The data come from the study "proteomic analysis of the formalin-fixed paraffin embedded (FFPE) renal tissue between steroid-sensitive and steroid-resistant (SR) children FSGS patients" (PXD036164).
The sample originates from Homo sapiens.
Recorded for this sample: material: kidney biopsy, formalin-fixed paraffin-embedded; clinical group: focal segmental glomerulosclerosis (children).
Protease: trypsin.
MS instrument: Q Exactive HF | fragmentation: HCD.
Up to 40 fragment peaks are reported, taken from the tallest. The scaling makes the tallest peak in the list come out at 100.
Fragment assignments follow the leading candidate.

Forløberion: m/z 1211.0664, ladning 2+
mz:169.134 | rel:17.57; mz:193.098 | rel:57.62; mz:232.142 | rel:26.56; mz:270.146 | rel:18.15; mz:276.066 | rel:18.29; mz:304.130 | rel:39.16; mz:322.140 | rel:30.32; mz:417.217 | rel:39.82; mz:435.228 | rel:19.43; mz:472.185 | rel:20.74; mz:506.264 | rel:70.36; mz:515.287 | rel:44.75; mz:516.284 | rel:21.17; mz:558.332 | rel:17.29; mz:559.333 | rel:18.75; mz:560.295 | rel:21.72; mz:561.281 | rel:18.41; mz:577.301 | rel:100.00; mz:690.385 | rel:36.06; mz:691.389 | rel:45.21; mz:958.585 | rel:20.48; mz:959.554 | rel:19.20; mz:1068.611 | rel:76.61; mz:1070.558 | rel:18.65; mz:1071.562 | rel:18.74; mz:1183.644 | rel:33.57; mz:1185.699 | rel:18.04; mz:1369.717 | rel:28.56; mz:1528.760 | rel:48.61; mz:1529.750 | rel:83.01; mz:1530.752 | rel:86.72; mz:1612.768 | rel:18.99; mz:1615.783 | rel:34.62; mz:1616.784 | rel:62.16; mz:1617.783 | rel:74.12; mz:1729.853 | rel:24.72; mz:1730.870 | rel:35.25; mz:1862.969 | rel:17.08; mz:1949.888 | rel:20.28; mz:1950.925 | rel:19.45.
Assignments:
- 1068.611: y9
- 1183.644: y10
- 1369.717: y11
- 232.142: y2
- 472.185: b4
- 276.066: b2
Leading candidate: DC(+57.02)PVSSYNEWDPLE(+57.02)EVIVGR - 0.20 / DC(+57.02)PVSSYNEWDPLEE(+57.02)VIVGR - 0.20